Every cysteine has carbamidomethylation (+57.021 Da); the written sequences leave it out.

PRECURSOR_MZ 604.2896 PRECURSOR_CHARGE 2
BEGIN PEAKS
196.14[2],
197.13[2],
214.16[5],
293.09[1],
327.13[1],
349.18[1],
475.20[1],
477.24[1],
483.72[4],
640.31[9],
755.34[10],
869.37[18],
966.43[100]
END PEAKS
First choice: QIPNDYQSSR
Est. probability: 0.99
PTMs: none
Chemical formula: C50H78N16O19
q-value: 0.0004
Protein: Collagen alpha-1(XII) chain (COL12A1, Q99715)
Organism: Homo sapiens
Termini: one end was not made by the enzyme
Residues whose order the peaks leave open: Q1-I2, S8-R10
Peaks accounted for: 214.16 a2 | 327.13 int PND | 349.18 y3 | 475.20 y8-NH3²⁺ | 477.24 y4 | 483.72 y8²⁺ | 640.31 y5 | 755.34 y6 | 869.37 y7 | 966.43 y8

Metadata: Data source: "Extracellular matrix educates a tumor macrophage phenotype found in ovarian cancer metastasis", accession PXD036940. The sample analysed here came from Homo sapiens. Sample details: clinical group: ovarian cancer metastasis; extract: ECM enrichment, urea solubilization, trypsin digest. The peptides come from proteins digested with trypsin. The mass spectrometer used for acquisition was Q Exactive.